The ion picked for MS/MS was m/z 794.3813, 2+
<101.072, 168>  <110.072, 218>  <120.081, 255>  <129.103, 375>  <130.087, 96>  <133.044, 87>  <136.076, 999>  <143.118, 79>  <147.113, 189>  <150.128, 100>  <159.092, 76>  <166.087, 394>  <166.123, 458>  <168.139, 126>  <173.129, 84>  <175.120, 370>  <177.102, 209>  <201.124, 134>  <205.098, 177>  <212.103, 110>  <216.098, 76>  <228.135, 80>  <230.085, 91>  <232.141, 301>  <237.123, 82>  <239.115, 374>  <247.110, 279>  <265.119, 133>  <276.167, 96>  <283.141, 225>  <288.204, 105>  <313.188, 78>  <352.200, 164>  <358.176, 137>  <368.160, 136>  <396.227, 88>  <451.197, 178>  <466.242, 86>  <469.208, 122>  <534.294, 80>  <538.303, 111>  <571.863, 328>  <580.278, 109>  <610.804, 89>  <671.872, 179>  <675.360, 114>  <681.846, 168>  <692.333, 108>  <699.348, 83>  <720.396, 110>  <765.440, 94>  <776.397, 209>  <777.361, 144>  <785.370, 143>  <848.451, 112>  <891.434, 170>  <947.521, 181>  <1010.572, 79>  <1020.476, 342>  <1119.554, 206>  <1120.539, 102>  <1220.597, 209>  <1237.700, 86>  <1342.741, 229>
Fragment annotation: y1 (175.120); y2 (276.167); y4 (538.303); y5 (675.360); y6 (776.397); y7 (891.434); y8 (1020.476); y9 (1119.554); y10 (1220.597); y10^2+ (610.804); y11^2+ (692.333); b2 (205.098); b3 (368.160); b4 (469.208); b4-18 (451.197); a2 (177.102); precursor-18^2+ (785.370); immonium H (110.072); immonium F (120.081); immonium Y (136.076)
Putative IDs:
#1 GFYTVEDTHYVTR (prob. 99%)
Mass error: +7.3 ppm
Explained intensity: 39%
Bonds covered: 10 of 12
Organism: Homo sapiens
Specificity: one end was not made by the enzyme
Residues whose order the peaks leave open: G1-F2, Y10-V11

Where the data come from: The specimen is from Homo sapiens. Experimental condition: strain: SK-MEL-103; material: cells; treatment: bait: FLAG-S-NRAS Q61R; extract: tandem affinity purification (anti-FLAG then S-protein). enzyme=trypsin. Acquisition details: instrument Q Exactive, fragmentation HCD.